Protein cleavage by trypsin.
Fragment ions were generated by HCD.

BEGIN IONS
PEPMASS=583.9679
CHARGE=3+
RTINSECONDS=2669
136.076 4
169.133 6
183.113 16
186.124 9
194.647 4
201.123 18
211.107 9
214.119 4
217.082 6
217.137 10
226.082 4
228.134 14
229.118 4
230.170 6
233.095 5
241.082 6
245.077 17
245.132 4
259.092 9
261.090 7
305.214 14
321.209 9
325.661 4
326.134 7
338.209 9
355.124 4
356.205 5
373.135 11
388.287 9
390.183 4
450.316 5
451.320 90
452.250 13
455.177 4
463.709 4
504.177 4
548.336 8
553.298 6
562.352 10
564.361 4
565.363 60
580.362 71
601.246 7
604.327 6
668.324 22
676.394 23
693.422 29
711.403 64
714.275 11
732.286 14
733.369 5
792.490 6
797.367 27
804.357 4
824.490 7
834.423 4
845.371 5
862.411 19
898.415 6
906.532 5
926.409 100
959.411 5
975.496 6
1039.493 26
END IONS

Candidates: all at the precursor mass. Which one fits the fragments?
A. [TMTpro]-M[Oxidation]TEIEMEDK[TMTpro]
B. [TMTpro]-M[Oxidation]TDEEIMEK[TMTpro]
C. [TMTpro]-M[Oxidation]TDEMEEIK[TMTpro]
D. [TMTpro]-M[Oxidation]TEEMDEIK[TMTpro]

Result: B, [TMTpro]-M[Oxidation]TDEEIMEK[TMTpro].

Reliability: firm
Matched peaks: {"internal-TD": 217.082, "internal-IM-CO": 217.137, "internal-ME-CO": 233.095, "internal-EE-H2O": 241.082, "internal-DE": 245.077, "internal-IM": 245.132, "internal-EE": 259.092, "internal-ME": 261.090, "intact tag": 305.214, "y3++": 356.205, "y1+": 451.320, "b1+": 452.250, "b2+": 553.298, "y2-H2O+": 562.352, "y2+": 580.362, "b3-CH4SO+": 604.327, "b3+": 668.324, "y3+": 711.403, "b4-CH4SO+": 733.369, "b4+": 797.367, "y4+": 824.490, "b5-CH4SO+": 862.411, "a5+": 898.415, "b5+": 926.409, "b6-CH4SO+": 975.496, "b6+": 1039.493}